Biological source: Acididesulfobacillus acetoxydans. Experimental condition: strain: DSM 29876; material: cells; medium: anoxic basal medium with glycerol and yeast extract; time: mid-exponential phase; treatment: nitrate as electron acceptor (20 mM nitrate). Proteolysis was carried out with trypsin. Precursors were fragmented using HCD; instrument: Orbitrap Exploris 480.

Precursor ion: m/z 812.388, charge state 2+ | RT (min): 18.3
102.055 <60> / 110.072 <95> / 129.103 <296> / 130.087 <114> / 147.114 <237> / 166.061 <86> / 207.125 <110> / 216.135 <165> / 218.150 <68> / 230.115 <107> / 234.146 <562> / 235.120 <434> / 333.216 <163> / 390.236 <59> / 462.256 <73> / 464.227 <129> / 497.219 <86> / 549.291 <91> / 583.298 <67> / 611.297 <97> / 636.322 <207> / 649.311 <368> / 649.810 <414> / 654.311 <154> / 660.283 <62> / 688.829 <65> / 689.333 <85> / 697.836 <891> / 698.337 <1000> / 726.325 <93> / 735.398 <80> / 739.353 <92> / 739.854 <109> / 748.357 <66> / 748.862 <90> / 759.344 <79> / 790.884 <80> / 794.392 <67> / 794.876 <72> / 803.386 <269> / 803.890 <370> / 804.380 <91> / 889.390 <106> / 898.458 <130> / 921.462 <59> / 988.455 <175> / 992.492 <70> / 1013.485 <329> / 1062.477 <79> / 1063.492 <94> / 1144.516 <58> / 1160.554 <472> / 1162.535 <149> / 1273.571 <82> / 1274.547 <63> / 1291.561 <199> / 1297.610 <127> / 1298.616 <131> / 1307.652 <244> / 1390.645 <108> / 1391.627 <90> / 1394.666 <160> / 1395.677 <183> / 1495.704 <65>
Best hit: GATPHFDYVSSEVSK (0.99)
Mods: none
Elemental formula: C72H106N18O25
Theoretical neutral mass: 1622.7577 Da
Explained intensity: 85%
Backbone bonds with an ion: 13 of 14
Protein: 6,7-dimethyl-8-ribityllumazine synthase (ribH, A0A8S0WZ77)
Position in protein: 84-98
Order not shown by the fragments: G1-A2
Assignments: y12 2+ M+1 (698.337); y12 2+ (697.836); y2 (234.146); y10 (1160.554); int PH (235.120); y11 2+ M+1 (649.810); parent-H2O 2+ M+1 (803.890); y11 2+ (649.311); y9 (1013.485); y1-H2O (129.103); parent-H2O 2+ (803.386); y1 (147.114); y6 (636.322); b12 (1291.561); y12 M+1 (1395.677); b9 (988.455); y2-H2O (216.135); y3 (333.216); y12 (1394.666); y11 M+1 (1298.616); y8 (898.458); b5 (464.227); y11 (1297.610); y1-NH3 (130.087); int PH-CO (207.125); y13-NH3 2+ (739.854); b13 (1390.645); b3 (230.115); b8 (889.390); b6 (611.297); imm(H) (110.072); b7 (726.325); y13-H2O 2+ (739.353); y5 (549.291); y13 2+ M+1 (748.862); int PHFD (497.219); y12-H2O 2+ M+1 (689.333); y7 (735.398); y4 (462.256); a6 (583.298); y13 2+ (748.357); y12-H2O 2+ (688.829); y13 (1495.704); int PHFDY (660.283); imm(E) (102.055); b11-H2O (1144.516)